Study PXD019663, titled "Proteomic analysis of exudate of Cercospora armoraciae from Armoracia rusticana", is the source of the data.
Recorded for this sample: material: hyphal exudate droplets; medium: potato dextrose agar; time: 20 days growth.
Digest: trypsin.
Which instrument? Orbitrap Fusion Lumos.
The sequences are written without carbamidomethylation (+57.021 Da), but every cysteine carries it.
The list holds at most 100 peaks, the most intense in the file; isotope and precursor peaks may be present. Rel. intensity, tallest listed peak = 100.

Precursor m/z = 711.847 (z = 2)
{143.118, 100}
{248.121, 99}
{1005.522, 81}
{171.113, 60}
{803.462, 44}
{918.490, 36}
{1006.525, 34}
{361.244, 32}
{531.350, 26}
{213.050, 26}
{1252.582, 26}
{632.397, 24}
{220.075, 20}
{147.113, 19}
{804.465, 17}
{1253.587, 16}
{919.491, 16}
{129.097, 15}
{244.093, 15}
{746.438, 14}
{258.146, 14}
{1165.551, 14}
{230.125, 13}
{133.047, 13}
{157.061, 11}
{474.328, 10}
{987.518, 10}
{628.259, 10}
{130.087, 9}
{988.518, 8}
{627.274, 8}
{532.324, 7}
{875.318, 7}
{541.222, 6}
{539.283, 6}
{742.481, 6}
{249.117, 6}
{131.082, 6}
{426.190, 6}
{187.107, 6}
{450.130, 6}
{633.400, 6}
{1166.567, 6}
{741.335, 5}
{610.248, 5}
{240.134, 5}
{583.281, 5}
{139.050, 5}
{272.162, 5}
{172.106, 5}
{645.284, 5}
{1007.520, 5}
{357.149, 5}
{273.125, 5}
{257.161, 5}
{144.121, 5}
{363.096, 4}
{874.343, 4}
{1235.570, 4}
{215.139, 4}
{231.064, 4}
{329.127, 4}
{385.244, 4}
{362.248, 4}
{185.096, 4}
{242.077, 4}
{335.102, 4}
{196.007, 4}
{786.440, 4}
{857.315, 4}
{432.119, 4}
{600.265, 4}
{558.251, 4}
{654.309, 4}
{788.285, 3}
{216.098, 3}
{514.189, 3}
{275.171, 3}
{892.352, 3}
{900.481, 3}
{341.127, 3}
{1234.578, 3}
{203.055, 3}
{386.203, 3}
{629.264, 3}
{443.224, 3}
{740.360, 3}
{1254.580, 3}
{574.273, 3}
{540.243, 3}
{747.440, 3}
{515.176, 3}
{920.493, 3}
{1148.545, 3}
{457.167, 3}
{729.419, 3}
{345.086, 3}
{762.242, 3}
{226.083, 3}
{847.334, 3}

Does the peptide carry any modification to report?
No, none to report.

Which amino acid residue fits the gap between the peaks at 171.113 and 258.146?
With a residue mass of 87.032, serine (S) matches the gap of 87.033.

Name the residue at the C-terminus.
That is lysine (K).

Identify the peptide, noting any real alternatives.
1) AVSCSDGNTGLITK - very high, 99%

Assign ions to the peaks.
| m/z | ion |
|---|---|
| 130.09 | y1-NH3 |
| 143.12 | a2 |
| 144.12 | a2 isotope |
| 147.11 | y1 |
| 171.11 | b2 |
| 187.11 | int VS |
| 215.14 | int IT |
| 216.10 | int NT |
| 240.13 | b3-H2O |
| 258.15 | b3 |
| 272.16 | int TGL |
| 335.10 | int SCS |
| 345.09 | int CSD-H2O |
| 361.24 | y3 |
| 362.25 | y3 isotope |
| 363.10 | int CSD |
| 385.24 | int TGLI |
| 386.20 | int NTGL |
| 450.13 | int SCSD |
| 474.33 | y4 |
| 531.35 | y5 |
| 574.27 | y11-H2O(2+) |
| 583.28 | y11(2+) |
| 632.40 | y6 |
| 633.40 | y6 isotope |
| 729.42 | y7-NH3 |
| 746.44 | y7 |
| 747.44 | y7 isotope |
| 786.44 | y8-NH3 |
| 803.46 | y8 |
| 804.47 | y8 isotope |
| 874.34 | b9-H2O |
| 875.32 | b9-NH3 |
| 892.35 | b9 |
| 900.48 | y9-H2O |
| 918.49 | y9 |
| 919.49 | y9 isotope |
| 920.49 | y9 2nd isotope |
| 987.52 | y10-H2O |
| 988.52 | y10-H2O isotope |
| 1005.52 | y10 |
| 1006.53 | y10 isotope |
| 1007.52 | y10 2nd isotope |
| 1165.55 | y11 |
| 1234.58 | y12-H2O |
| 1252.58 | y12 |
| 1253.59 | y12 isotope |
| 1254.58 | y12 2nd isotope |

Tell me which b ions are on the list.
b2, b3 and b9.

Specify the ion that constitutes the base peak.
m/z 143.118 is a2: the first 2 residues (AV), charge 1+, minus CO.

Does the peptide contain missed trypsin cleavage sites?
No site was missed.

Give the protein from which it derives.
Cerato-platanin (CKM354_000584000, A0A9P3CGZ9, Cercospora kikuchii), residues 34 to 47 (shared; other genes: 1).